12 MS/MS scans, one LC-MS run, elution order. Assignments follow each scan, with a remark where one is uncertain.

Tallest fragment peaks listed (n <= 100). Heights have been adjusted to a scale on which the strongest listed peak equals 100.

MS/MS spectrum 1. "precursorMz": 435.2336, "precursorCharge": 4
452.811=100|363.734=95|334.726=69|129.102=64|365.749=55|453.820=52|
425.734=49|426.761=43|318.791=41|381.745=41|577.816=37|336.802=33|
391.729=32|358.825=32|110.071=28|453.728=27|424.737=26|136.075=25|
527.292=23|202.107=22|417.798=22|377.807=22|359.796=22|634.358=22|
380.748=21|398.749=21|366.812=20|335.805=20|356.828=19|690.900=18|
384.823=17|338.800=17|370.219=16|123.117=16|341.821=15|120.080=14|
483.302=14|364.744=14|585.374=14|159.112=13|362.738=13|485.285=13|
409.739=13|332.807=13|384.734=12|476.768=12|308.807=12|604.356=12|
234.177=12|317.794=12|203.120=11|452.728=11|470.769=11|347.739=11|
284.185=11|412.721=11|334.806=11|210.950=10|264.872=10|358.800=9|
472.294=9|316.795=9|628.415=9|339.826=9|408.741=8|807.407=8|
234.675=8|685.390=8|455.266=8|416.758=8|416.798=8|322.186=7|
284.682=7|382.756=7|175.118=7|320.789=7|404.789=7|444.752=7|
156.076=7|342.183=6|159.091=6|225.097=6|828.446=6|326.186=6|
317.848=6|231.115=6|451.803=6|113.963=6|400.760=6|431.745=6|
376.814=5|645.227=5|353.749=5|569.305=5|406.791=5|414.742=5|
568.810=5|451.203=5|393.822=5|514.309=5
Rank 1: unidentified

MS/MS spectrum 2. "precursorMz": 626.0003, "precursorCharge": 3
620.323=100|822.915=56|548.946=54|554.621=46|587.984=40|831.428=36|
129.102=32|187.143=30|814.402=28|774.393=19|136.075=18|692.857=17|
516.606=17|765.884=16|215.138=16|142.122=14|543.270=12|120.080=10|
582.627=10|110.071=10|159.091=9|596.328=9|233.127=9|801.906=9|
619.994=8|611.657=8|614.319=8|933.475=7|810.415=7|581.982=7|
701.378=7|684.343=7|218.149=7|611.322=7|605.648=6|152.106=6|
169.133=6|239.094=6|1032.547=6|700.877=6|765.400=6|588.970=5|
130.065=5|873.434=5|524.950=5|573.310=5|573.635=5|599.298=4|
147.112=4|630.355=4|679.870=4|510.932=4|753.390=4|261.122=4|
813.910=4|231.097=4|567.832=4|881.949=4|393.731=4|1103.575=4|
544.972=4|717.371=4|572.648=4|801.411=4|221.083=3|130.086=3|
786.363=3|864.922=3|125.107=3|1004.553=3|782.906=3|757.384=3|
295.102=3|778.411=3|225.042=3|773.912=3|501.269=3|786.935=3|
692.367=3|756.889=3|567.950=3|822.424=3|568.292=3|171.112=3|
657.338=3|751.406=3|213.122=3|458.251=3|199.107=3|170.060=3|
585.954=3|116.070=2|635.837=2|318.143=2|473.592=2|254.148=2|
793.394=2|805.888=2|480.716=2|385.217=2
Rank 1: LTPYAQRMERVLREN (95%)
Intensity explained: 42% | Cleavages seen: 7 of 14 | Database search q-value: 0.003 | Source protein: Apolipoprotein A-IV (APOA4, P06727) | Taxon: Homo sapiens | Order taken from the database: A5-M8, V11-N15
Peak labels: 630.355 y5; 393.731 y6++; 458.251 y7++; 701.378 y11++; 782.906 y12++; 831.428 y13++; 554.621 y13+++; 881.949 y14++; 215.138 b2; 385.217 y6-NH3++; 657.338 y10-NH3++; 692.367 y11-H2O++; 692.857 y11-NH3++; 774.393 y12-NH3++; 822.424 y13-H2O++; 822.915 y13-NH3++; 873.434 y14-NH3++; 187.143 a2; 619.994 precursor-H2O+++; 620.323 precursor-NH3+++; 136.075 Y immonium

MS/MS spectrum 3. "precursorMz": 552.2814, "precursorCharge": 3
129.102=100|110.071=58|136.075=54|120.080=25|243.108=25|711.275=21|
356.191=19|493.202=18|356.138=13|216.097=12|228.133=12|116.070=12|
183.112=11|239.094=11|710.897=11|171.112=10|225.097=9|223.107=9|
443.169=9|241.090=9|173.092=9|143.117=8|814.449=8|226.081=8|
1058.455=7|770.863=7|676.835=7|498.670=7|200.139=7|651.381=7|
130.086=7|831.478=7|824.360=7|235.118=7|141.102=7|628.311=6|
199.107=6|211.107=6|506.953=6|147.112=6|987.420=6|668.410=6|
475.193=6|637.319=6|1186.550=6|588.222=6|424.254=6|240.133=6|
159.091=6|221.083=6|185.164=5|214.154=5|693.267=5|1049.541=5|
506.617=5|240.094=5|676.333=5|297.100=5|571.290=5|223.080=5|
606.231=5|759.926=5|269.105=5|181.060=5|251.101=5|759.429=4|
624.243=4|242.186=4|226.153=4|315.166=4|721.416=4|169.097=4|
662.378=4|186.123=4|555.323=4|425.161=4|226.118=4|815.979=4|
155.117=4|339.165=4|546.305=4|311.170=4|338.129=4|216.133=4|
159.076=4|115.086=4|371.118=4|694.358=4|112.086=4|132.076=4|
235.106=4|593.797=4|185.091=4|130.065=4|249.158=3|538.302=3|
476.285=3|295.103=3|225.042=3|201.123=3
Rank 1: INQIKAYISMHSYS (99%)
Intensity explained: 35% | Cleavages seen: 9 of 13 | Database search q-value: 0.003 | Source protein: Carboxypeptidase B2 (CPB2, Q96IY4) | Taxon: Homo sapiens | Order taken from the database: I1-N2, H11-S14
Peak labels: 493.202 y4; 624.243 y5; 711.275 y6; 356.138 y6++; 824.360 y7; 987.420 y8; 1058.455 y9; 1186.550 y10; 228.133 b2; 356.191 b3; 668.410 b6; 251.101 y2-H2O; 475.193 y4-H2O; 606.231 y5-H2O; 693.267 y6-H2O; 211.107 b2-NH3; 339.165 b3-NH3; 651.381 b6-NH3; 814.449 b7-NH3; 200.139 a2; 443.169 internal SMHS; 476.285 internal IKAY; 110.071 H immonium; 136.075 Y immonium

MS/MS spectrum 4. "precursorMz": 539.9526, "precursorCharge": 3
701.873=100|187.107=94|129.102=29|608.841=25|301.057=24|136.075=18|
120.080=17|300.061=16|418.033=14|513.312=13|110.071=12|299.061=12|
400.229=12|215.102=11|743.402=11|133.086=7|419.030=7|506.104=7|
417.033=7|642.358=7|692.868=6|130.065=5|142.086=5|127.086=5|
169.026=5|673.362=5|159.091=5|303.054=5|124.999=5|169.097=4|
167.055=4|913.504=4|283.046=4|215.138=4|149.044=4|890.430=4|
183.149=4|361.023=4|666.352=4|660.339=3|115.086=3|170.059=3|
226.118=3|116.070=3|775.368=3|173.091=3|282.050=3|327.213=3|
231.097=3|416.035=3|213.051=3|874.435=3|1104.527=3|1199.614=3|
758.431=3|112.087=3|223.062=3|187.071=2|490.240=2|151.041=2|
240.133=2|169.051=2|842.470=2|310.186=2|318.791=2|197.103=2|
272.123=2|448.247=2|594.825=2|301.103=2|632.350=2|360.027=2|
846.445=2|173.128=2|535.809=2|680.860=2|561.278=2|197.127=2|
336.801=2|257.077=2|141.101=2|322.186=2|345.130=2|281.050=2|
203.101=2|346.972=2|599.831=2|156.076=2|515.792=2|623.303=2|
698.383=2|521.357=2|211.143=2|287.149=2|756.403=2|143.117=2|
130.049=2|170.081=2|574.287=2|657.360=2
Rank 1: no peptide assigned
Some peaks fit a peptide that may have been co-isolated: DVGEFRAVTELGRPA/3 at m/z 539.62, with 187.107 y2; 215.102 b2; 272.123 b3; 400.229 y4; 513.312 y5; 642.358 y6; 743.402 y7; 775.368 b7; 842.470 y8; 913.504 y9; 1104.527 b10

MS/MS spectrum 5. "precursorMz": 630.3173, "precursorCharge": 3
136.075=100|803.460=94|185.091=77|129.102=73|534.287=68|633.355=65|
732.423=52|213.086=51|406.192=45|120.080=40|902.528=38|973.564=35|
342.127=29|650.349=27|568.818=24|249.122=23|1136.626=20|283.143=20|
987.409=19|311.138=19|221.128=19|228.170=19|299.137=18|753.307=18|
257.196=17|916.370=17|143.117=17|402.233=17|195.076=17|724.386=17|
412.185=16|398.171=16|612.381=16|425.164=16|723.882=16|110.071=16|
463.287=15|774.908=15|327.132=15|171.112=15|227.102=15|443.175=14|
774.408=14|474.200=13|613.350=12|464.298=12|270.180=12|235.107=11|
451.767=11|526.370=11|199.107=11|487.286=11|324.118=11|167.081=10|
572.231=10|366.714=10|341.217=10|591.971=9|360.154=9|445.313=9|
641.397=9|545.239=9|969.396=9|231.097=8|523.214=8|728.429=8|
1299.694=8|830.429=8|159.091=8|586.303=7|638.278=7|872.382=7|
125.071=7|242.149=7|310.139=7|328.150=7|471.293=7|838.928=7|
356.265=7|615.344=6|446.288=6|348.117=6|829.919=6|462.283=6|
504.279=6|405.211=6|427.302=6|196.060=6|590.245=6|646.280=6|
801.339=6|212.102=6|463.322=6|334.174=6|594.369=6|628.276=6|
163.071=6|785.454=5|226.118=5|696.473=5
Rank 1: not identified
Some peaks fit a peptide that may have been co-isolated: DPQTFYYAVAVVKKDSG/3 at m/z 629.99, with 163.071 y2; 213.086 b2; 406.192 y4; 534.287 y5; 633.355 y6; 732.423 y7; 803.460 y8; 902.528 y9; 973.564 y10; 1136.626 y11; 1299.694 y12

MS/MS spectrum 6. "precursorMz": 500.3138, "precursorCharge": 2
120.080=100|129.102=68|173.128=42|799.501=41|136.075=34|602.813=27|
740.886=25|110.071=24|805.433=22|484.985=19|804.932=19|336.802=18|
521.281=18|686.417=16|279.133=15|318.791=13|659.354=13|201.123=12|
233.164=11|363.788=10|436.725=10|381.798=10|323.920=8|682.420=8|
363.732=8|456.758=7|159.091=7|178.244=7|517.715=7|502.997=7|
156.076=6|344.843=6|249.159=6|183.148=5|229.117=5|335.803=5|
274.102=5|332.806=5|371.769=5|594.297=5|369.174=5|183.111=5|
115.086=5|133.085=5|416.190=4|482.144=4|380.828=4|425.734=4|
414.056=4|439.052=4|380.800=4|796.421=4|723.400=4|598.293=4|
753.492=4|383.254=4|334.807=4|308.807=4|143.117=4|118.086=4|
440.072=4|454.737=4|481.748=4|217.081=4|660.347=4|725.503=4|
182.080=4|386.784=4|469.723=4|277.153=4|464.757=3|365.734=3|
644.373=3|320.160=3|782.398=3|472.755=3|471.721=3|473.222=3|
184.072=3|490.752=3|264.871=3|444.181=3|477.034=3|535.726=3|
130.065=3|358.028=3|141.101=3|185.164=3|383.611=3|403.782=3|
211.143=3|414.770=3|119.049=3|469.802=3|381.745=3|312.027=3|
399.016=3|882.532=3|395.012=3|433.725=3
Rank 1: no reliable match

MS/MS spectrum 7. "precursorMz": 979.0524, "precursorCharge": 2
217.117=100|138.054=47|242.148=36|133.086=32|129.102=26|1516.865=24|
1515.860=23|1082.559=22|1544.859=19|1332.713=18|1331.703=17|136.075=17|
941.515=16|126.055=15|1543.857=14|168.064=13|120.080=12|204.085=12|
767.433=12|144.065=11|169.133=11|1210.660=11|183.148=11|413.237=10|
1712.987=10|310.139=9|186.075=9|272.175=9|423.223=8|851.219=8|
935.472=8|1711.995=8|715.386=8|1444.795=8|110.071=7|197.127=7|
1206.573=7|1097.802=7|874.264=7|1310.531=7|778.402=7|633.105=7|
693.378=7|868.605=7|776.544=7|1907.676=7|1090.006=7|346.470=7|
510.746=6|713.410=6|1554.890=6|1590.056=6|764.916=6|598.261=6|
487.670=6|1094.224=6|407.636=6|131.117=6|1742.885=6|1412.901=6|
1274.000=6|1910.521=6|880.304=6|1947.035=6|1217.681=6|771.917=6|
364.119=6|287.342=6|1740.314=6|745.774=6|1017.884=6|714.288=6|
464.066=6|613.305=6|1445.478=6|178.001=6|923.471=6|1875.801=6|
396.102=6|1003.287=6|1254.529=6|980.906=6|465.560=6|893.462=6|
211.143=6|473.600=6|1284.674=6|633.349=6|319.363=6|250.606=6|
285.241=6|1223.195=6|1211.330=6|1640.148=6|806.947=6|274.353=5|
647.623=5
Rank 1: none found

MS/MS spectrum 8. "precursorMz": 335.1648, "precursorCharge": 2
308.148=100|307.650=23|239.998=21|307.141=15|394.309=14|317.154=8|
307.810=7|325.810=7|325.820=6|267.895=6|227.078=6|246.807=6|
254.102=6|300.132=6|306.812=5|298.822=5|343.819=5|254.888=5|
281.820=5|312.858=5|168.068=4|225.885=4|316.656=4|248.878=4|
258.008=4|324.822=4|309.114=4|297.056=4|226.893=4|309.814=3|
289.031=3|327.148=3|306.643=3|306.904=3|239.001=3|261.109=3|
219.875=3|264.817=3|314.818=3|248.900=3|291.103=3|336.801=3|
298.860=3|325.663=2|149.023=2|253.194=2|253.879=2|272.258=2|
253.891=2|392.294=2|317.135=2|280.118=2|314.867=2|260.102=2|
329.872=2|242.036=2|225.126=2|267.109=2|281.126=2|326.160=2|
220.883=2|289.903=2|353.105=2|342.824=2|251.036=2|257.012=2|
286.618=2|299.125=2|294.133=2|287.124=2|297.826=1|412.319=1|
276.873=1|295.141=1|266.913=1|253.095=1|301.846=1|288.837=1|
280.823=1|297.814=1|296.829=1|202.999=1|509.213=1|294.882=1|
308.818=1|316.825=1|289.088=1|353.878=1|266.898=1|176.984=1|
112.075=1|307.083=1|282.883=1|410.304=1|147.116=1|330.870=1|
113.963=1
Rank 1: unknown

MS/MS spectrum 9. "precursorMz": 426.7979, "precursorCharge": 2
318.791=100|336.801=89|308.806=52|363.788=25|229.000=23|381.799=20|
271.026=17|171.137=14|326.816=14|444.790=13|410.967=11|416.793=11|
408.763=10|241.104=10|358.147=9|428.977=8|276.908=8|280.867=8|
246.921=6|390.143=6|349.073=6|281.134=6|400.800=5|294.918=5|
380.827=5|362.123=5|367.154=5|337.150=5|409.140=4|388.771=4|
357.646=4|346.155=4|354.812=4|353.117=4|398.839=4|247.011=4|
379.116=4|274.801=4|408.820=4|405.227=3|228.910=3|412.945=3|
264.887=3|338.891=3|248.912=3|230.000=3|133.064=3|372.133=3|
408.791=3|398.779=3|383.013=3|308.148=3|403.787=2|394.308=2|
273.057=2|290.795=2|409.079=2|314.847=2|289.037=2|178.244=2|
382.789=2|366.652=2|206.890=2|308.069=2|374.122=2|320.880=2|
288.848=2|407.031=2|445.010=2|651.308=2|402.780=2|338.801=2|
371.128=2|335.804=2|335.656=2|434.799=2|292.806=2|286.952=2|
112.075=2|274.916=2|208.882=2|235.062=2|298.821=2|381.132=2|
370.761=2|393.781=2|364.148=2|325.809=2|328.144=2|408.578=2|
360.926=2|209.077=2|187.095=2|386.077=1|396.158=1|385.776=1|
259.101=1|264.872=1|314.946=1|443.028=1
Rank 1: no reliable match

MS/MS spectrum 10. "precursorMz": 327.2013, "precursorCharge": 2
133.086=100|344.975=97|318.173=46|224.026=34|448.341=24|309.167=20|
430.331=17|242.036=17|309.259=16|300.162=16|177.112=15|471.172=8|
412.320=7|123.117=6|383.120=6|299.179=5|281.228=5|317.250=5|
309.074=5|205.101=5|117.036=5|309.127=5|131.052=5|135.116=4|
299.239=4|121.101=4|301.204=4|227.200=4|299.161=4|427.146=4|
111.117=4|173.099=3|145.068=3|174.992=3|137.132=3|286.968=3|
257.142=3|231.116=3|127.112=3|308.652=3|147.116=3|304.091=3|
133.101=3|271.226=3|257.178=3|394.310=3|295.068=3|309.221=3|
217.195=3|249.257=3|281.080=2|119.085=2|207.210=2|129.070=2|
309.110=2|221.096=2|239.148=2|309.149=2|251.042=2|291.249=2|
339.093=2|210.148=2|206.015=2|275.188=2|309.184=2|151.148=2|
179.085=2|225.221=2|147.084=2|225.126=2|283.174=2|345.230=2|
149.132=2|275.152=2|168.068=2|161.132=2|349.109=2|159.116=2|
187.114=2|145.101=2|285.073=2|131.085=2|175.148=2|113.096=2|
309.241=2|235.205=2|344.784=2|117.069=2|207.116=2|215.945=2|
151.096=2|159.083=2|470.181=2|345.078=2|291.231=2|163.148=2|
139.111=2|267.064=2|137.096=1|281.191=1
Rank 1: unknown

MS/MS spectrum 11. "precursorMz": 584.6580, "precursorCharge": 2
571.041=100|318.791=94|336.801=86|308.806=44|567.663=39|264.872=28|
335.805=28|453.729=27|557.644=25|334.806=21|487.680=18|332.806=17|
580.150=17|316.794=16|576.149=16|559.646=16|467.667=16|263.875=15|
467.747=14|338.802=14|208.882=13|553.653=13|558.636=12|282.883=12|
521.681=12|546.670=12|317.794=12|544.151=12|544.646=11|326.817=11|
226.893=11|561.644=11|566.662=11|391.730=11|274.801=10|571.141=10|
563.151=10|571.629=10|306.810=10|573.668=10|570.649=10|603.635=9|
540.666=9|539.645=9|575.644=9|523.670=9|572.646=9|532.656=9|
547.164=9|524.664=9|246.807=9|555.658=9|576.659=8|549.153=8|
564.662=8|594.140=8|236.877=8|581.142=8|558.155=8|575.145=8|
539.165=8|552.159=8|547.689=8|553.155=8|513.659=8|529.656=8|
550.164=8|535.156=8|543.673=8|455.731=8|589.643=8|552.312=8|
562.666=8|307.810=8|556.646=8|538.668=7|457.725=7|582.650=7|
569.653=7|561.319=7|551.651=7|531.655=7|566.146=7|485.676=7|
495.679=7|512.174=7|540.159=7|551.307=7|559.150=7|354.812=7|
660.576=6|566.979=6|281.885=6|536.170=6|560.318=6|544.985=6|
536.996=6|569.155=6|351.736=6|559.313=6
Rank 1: none found

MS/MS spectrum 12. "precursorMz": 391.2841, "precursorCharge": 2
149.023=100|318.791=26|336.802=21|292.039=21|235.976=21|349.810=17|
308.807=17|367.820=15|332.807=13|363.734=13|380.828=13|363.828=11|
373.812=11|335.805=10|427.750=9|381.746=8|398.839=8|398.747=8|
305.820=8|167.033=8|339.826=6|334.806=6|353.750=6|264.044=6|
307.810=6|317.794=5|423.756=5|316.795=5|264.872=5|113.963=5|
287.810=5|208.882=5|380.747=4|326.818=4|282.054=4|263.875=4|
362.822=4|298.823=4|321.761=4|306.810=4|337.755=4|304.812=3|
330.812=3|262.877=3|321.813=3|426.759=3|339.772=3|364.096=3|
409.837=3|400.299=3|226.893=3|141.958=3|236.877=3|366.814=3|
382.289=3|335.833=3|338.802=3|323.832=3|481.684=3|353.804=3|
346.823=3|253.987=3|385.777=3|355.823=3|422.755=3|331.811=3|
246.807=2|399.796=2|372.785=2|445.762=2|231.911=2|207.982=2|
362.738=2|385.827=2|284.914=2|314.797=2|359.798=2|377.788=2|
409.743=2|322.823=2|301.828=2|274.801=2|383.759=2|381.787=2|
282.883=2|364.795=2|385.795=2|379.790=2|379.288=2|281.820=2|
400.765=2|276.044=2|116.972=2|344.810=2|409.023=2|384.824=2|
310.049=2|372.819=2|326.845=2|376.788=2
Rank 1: unassigned

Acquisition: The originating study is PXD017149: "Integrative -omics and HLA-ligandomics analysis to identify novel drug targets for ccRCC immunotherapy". Species: Homo sapiens. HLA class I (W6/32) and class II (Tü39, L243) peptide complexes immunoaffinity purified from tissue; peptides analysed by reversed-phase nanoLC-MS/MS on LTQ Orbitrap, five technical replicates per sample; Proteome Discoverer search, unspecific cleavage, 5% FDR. Conditions of this sample: material: tumor tissue; clinical group: clear cell renal cell carcinoma; extract: HLA class II peptides (Tü39 and L243 immunoprecipitation). Protease: none. Precursors were fragmented using HCD; instrument: LTQ Orbitrap.